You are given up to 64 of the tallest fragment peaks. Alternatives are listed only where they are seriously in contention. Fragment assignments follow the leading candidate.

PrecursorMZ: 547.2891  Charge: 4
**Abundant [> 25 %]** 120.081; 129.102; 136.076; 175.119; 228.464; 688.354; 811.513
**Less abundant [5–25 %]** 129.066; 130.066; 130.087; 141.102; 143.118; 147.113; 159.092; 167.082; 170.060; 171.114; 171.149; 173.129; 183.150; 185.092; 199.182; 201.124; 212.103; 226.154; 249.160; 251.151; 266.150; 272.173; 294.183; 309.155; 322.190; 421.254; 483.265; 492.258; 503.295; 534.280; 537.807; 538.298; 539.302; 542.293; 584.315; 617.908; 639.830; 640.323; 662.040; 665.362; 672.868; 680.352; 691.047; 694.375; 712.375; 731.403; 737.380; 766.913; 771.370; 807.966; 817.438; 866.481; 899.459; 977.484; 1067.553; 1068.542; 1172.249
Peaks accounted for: 147.11 -> y1, 294.18 -> y2, 542.29 -> y4, 771.37 -> y6, 899.46 -> y7, 1067.55 -> y9, 534.28 -> y9^2, 639.83 -> y11^2, 688.35 -> y12^2, 171.11 -> b2, 421.25 -> b4, 584.32 -> b5, 129.10 -> y1-H2O, 130.09 -> y1-NH3, 143.12 -> a2, 309.16 -> internal NPP, 322.19 -> internal AIH, 120.08 -> immonium F, 136.08 -> immonium Y
Peptide call: VAIHYINPPNPAKDNFTFK [confident, 99%]
Formula: C103H152N26O27; Protein match: mRNA export factor RAE1 (RAE1, P78406); Species: Homo sapiens

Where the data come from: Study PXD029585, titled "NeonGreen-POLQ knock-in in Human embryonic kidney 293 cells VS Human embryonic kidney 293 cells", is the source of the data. Taxonomy: Homo sapiens. Conditions of this sample: strain: HEK-293T; material: nuclear extract; extract: mNeonGreen-Trap immunoprecipitation. The enzyme used for digestion was trypsin. MS/MS on Orbitrap Exploris 480, fragmentation by HCD.